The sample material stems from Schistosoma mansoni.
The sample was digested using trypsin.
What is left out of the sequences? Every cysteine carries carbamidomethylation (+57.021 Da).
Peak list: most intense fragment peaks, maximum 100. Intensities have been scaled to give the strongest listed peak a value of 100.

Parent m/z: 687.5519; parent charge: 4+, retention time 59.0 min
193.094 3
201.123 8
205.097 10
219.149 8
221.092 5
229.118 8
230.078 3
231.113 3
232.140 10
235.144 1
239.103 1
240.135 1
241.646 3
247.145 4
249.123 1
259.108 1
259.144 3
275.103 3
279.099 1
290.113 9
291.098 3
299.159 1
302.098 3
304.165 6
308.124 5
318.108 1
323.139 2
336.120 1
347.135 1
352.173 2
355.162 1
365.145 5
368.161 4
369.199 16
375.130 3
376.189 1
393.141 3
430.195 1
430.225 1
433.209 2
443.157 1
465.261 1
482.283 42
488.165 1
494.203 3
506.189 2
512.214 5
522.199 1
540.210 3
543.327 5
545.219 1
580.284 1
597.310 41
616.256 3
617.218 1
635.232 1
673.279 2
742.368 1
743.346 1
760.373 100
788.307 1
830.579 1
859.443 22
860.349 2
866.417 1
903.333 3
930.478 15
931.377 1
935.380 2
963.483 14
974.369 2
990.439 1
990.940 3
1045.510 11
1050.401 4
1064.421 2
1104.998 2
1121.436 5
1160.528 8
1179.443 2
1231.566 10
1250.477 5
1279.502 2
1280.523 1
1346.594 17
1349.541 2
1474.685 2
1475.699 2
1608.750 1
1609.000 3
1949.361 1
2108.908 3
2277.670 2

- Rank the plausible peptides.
  N(deam)GYGFVEFDNEKDADDAVYDLHGR (confident, 98%)

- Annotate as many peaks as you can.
  760.373 is y6, 482.283 is y4, 597.310 is y5, 859.443 is y7, 1346.594 is y12, 369.199 is y3, 930.478 is y8, 1045.510 is y9, 205.097 is internal GF, 1231.566 is y11, 232.140 is y2, 201.123 is internal VE-CO, 229.118 is internal VE, 219.149 is internal FV-CO, 1160.528 is y10, 304.165 is internal GFV, 512.214 is a5, 221.092 is internal GY, 365.145 is a4, 308.124 is a3, 247.145 is internal FV, 368.161 is internal YGF, 2108.908 is y18, 393.141 is b4, 302.098 is internal DAD, 230.078 is internal DN, 540.210 is b5, 375.130 is b4-H2O, 241.646 is y4++, 433.209 is internal GFVE, 352.173 is y3-NH3, 1475.699 is y13 iso1, 1474.685 is y13, 506.189 is internal EFDN, 580.284 is y5-NH3, 522.199 is b5-H2O, 742.368 is y6-H2O, 279.099 is internal YD, 336.120 is b3, 743.346 is y6-NH3, 299.159 is y5++, 430.195 is internal KDAD, 430.225 is y7++, 376.189 is internal FVE, 318.108 is b3-H2O, 465.261 is y4-NH3, 990.439 is y17++

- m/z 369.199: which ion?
  The ion y3 gives the peak at m/z 369.199; it corresponds to the last 3 residues (HGR), charge 1+.

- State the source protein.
  Putative arginine/serine-rich splicing factor (A0A3Q0KEI3), residues 35 to 58.

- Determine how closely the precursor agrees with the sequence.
  Theory gives m/z 687.5519; the error is then +0.1 ppm.